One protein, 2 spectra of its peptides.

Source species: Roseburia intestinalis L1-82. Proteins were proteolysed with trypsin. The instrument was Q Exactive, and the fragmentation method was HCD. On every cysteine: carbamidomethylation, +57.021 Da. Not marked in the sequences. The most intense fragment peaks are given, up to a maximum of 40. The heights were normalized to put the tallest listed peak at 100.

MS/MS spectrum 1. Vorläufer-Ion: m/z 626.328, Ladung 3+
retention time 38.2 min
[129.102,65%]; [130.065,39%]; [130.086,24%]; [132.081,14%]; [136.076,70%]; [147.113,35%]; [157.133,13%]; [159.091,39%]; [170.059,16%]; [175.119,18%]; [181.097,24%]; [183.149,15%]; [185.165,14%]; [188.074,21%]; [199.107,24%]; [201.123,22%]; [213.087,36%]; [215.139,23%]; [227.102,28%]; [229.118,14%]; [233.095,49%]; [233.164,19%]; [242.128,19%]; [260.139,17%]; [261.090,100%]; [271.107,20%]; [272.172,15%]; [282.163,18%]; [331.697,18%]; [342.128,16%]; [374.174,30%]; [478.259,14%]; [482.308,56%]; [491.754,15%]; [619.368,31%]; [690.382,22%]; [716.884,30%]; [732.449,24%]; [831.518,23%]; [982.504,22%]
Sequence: MELAPEDM[Oxidation]IVLHPLPR
Match probability: 99%
Assignments: 175.119: y1; 272.172: y2; 482.308: y4; 619.368: y5; 732.449: y6; 831.518: y7; 716.884: y12 2+; 261.090: b2; 374.174: b3; 233.095: a2; 342.128: int PED

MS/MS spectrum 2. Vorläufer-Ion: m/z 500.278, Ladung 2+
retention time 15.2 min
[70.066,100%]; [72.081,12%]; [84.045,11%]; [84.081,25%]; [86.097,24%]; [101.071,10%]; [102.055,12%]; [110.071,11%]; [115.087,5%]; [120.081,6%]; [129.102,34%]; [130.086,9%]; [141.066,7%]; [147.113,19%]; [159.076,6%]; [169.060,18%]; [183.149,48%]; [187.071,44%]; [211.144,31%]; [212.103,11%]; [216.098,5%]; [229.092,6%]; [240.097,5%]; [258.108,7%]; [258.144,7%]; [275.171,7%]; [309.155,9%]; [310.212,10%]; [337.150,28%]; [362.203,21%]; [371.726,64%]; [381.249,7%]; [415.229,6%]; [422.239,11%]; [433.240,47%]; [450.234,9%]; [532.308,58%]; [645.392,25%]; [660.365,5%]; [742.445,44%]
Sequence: EGAPLVASQK
Match probability: 99%
Assignments: 147.113: y1; 275.171: y2; 362.203: y3; 433.240: y4; 532.308: y5; 645.392: y6; 742.445: y7; 371.726: y7 2+; 187.071: b2; 258.108: b3; 129.102: y1-H2O; 130.086: y1-NH3; 258.144: y2-NH3; 415.229: y4-H2O; 169.060: b2-H2O; 240.097: b3-H2O; 337.150: b4-H2O; 450.234: b5-H2O; 102.055: a1; 159.076: a2; 183.149: int PL-CO; 211.144: int PL; 216.098: int SQ; 310.212: int PLV; 381.249: int APLV; 70.066: imm. P; 72.081: imm. V; 84.045: imm. E-H2O; 84.081: imm. K-NH3; 86.097: imm. L/I; 101.071: imm. Q

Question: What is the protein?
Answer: Aspartate carbamoyltransferase (pyrB, A0AAQ2UB41).

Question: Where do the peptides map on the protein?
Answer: EGAPLVASQK (105-114), MELAPEDMIVLHPLPR (251-266).

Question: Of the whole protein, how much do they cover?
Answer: Covered residues: 26/306 (8%).